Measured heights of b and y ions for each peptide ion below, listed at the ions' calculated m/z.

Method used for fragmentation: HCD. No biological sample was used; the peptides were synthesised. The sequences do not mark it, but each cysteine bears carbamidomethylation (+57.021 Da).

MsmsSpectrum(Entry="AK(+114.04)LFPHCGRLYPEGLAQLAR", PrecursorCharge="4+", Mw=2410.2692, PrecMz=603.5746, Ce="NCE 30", msms=[(175.119, 15, "y1"), (244.153, 4, "y4 2+"), (246.156, 14, "y2"), (279.672, 11, "y5 2+"), (314.182, 13, "b2"), (359.240, 40, "y3"), (394.538, 3, "b9 3+"), (404.727, 3, "b6 2+"), (427.266, 9, "b3"), (477.772, 9, "y9 2+"), (486.587, 10, "b11 3+"), (487.299, 65, "y4"), (558.336, 100, "y5"), (561.952, 27, "b13 3+"), (574.335, 12, "b4"), (580.970, 61, "y15 3+"), (613.321, 83, "y16 3+"), (618.654, 8, "b15 3+"), (647.846, 3, "b10 2+"), (662.344, 18, "y17 3+"), (671.420, 11, "y6"), (700.039, 37, "y18 3+"), (722.407, 16, "y13 2+"), (728.441, 35, "y7"), (729.377, 25, "b11 2+"), (777.904, 3, "b12 2+"), (780.751, 8, "y19 3+"), (802.422, 67, "y14 2+"), (808.446, 5, "b6"), (842.425, 36, "b13 2+"), (870.952, 99, "y15 2+"), (919.478, 59, "y16 2+"), (927.478, 26, "b15 2+"), (954.537, 12, "y9"), (962.996, 10, "b16 2+"), (993.012, 6, "y17 2+"), (1049.554, 5, "y18 2+")])

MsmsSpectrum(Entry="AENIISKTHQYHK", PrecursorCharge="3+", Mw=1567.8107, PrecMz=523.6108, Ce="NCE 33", msms=[(147.113, 13, "y1"), (201.087, 61, "b2"), (284.172, 12, "y2"), (315.130, 41, "b3"), (356.680, 3, "y5 2+"), (407.204, 5, "y6 2+"), (428.214, 8, "b4"), (447.235, 10, "y3"), (471.251, 11, "y7 2+"), (514.767, 55, "y8 2+"), (541.298, 2, "b5"), (571.309, 100, "y9 2+"), (575.294, 10, "y4"), (627.851, 30, "y10 2+"), (684.873, 82, "y11 2+"), (712.353, 20, "y5"), (749.394, 11, "y12 2+"), (813.400, 25, "y6"), (941.495, 9, "y7"), (1028.527, 30, "y8"), (1141.611, 16, "y9")])

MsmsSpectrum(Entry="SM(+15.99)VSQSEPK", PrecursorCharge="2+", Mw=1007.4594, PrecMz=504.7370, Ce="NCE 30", msms=[(147.113, 7, "y1"), (235.075, 75, "b2"), (244.166, 56, "y2"), (334.143, 12, "b3"), (373.208, 2, "y3"), (421.175, 3, "b4"), (460.240, 11, "y4"), (461.221, 5, "y8 2+"), (588.299, 8, "y5"), (675.331, 75, "y6"), (774.399, 100, "y7")])

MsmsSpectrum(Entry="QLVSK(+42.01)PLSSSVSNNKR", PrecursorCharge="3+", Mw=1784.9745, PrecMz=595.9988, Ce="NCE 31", msms=[(175.119, 4, "y1"), (242.150, 10, "b2"), (309.670, 3, "y5 2+"), (341.218, 5, "b3"), (359.204, 2, "y6 2+"), (402.720, 4, "y7 2+"), (417.257, 2, "y3"), (446.236, 4, "y8 2+"), (489.752, 12, "y9 2+"), (531.300, 4, "y4"), (546.294, 5, "y10 2+"), (594.820, 100, "y11 2+"), (598.356, 3, "b5"), (618.332, 22, "y5"), (679.873, 16, "y12 2+"), (717.400, 11, "y6"), (723.389, 26, "y13 2+"), (772.923, 18, "y14 2+"), (804.432, 13, "y7"), (829.465, 3, "y15 2+"), (891.464, 20, "y8"), (978.496, 36, "y9"), (1091.580, 6, "y10"), (1188.633, 31, "y11")])